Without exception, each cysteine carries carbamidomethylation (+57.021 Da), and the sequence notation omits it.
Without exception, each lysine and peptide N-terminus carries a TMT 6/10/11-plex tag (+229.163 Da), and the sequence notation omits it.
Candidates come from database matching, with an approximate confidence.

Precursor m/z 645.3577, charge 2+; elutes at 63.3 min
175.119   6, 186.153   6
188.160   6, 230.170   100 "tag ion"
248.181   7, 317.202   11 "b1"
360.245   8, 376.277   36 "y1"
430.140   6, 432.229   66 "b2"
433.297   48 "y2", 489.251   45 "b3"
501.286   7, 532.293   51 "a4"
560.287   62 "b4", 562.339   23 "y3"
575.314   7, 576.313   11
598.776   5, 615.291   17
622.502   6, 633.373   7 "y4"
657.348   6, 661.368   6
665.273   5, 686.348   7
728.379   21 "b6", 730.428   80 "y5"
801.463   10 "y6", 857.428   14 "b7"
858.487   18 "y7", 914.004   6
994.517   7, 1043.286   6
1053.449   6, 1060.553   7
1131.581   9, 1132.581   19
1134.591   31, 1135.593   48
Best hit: SDGAPAEGK
Confidence: almost certain, 99%
Competing matches: nothing close
Modified residues: only the fixed ones
Molecular formula: C49[13C]8H94N12[15N]2O19
Precursor error: -1.6 ppm
Intensity explained: 70%
Cleavages seen: 8 of 8
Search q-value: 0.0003
Residues whose order the peaks leave open: none

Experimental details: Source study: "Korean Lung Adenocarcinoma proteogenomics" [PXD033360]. Sample species: Homo sapiens. Conditions of this sample: material: lung tissue; clinical group: never-smoker lung adenocarcinoma without EGFR or ALK alteration; extract: tryptic peptides, high-pH reversed-phase fraction, global proteome; fraction: 12. Protein digestion was performed with trypsin. The mass spectrometer used was Q Exactive, with HCD as the fragmentation method.